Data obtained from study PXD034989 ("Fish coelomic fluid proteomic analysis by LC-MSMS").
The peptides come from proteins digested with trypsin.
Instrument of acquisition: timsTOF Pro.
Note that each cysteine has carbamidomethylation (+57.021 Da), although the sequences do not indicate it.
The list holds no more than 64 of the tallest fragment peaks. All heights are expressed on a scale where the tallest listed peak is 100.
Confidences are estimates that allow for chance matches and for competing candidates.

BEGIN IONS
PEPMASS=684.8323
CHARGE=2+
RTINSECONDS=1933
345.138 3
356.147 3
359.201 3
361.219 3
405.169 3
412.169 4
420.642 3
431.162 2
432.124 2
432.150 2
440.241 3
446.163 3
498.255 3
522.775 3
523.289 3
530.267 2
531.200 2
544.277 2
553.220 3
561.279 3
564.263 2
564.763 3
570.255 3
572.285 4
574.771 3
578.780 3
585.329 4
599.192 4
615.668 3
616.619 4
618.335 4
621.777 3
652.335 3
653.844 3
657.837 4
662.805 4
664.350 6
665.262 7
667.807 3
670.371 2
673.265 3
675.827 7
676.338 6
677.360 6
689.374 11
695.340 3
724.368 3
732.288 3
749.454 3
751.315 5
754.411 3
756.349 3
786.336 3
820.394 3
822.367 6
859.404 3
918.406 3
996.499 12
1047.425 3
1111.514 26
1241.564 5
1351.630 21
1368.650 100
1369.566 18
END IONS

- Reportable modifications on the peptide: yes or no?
  The answer is no.

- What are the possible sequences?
  * KEDGSYAAWVSR (very high)

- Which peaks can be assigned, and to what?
  * 1368.650 = precursor
* 1111.514 = y(10)
* 996.499 = y(9)
* 689.374 = y(6)
* 675.827 = precursor-H2O(2+)
* 822.367 = b(8)
* 751.315 = b(7)
* 618.335 = y(5)
* 361.219 = y(3)
* 356.147 = b(3)-NH3
* 530.267 = y(4)-NH3